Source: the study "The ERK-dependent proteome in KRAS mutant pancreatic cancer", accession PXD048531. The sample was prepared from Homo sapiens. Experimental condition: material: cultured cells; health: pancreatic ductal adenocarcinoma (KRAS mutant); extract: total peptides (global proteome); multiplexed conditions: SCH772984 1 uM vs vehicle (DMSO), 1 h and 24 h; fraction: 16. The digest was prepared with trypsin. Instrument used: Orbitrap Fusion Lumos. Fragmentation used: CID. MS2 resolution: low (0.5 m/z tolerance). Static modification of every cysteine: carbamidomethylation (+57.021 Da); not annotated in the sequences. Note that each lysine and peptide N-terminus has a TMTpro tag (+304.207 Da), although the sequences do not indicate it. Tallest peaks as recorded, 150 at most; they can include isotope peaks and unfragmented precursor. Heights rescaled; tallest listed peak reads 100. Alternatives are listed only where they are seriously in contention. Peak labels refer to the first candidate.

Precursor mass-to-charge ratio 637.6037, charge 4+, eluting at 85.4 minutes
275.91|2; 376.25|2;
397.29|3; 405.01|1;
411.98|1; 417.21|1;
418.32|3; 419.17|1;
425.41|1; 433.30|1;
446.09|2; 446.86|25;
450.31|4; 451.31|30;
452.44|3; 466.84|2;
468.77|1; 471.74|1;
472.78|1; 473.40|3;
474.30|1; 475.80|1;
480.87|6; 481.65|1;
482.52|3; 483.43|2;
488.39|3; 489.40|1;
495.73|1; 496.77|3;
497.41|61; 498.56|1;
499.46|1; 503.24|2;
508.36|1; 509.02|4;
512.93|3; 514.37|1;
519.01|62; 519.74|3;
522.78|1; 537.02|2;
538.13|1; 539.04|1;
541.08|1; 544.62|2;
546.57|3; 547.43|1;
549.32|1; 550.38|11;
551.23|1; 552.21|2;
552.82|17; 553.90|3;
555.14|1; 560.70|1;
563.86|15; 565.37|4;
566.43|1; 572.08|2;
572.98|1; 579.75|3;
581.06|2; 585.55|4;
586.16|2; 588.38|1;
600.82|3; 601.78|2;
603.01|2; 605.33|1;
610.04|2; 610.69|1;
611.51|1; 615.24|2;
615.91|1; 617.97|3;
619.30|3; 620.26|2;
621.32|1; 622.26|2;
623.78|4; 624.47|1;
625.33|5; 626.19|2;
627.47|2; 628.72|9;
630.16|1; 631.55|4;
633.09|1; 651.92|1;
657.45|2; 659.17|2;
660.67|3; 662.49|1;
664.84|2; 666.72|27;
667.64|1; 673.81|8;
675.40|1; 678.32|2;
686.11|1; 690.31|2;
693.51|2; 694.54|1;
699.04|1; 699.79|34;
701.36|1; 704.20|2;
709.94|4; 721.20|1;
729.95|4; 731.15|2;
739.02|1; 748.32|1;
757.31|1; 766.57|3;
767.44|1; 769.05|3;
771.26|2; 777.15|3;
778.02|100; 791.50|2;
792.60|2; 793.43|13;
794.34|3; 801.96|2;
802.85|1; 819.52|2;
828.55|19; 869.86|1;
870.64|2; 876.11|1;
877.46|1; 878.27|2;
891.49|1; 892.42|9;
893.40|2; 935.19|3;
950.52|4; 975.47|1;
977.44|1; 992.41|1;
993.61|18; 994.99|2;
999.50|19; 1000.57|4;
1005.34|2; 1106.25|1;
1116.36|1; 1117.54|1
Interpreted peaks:
b1: 418.32
b1 isotope: 419.17
b5^2: 446.86
y1: 451.31
y1 isotope: 452.44
b6^2 or b2-H2O: 497.41
y11^3: 519.01
y2: 550.38
y2 isotope: 551.23
y12^3: 552.82
y7^2: 565.37
y8^2: 600.82
y9^2: 664.84
b10^2: 709.94
y11^2: 778.02
b4: 793.43
b4 isotope: 794.34
b12^2: 801.96
y12^2: 828.55
b5: 892.42
b5 isotope: 893.40
b6: 993.61
b15^2 or y6-NH3: 999.50
Ranked matches: {"LPYDVTPEQALAHEEVK": "99%"}
Calculated mass: 2546.3877 Da
Intensity explained: 57%
Backbone bonds with an ion: 10 of 16
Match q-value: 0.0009